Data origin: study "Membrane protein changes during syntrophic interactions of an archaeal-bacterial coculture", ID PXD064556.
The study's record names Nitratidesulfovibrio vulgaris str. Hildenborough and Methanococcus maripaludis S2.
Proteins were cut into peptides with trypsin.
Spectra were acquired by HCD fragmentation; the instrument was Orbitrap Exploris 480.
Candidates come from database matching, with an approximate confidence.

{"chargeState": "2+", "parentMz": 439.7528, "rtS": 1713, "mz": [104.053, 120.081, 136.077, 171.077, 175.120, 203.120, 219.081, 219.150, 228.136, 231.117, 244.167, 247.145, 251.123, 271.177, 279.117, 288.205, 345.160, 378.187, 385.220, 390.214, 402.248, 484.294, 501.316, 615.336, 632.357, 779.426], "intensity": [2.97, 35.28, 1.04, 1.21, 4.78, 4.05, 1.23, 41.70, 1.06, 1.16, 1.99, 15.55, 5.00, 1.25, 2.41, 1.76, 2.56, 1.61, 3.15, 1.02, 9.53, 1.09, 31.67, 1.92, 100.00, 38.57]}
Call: VFMVNLR [99%]
Formula: C40H67N11O9S
Calculated mass: 877.4844 Da
Mass error: +7.6 ppm
Share of listed intensity explained: 98%
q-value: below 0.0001
Taxon: Nitratidesulfovibrio vulgaris
Observed mass: 877.491 Da
Stretches of unproven order: none
Peaks accounted for: 632.357 y5, 219.150 a2, 779.426 y6, 120.081 imm F, 501.316 y4, 247.145 b2, 402.248 y3, 251.123 internal FM-28, 175.120 y1, 203.120 internal MV-28, 385.220 y3-17, 104.053 imm M, 345.160 internal MVN, 279.117 internal FM, 615.336 y5-17, 288.205 y2, 378.187 b3, 271.177 y2-17, 231.117 internal MV, 484.294 y4-17, 228.136 internal NL, 390.214 y6^2+